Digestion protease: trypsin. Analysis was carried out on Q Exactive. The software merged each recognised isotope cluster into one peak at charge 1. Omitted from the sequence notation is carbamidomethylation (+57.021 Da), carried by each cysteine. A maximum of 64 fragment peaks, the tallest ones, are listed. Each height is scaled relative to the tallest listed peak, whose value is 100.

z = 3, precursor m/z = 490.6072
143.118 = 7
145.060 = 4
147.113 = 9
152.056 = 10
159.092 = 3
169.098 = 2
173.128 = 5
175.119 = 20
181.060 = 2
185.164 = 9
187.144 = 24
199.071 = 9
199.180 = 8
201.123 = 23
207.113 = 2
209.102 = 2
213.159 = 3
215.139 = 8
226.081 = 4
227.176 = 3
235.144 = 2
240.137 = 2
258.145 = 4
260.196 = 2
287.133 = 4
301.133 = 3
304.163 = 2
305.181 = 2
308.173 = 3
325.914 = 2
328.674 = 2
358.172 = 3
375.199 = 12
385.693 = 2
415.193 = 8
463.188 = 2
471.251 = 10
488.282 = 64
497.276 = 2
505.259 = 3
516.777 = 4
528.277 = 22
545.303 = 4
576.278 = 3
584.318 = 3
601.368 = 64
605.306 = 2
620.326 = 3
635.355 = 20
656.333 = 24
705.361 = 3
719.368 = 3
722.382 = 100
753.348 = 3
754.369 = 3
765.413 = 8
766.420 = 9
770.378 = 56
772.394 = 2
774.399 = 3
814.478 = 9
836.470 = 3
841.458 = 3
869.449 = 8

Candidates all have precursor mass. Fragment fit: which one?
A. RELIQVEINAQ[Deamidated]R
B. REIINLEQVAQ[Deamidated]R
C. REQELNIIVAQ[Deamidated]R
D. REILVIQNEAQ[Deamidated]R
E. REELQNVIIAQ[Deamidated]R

E

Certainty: 99%
Assignments:
175.119 → y1
185.164 → int(VI-CO)
199.180 → int(II-CO)
213.159 → int(VI)
227.176 → int(II)
287.133 → y2-NH3
304.163 → y2
328.674 → b5²⁺
358.172 → y3-NH3
375.199 → y3
385.693 → b6²⁺
415.193 → b3
471.251 → y4-NH3
488.282 → y4
528.277 → b4
584.318 → y10-NH3²⁺
601.368 → y5
656.333 → b5
753.348 → b6-NH3
770.378 → b6
814.478 → y7
869.449 → b7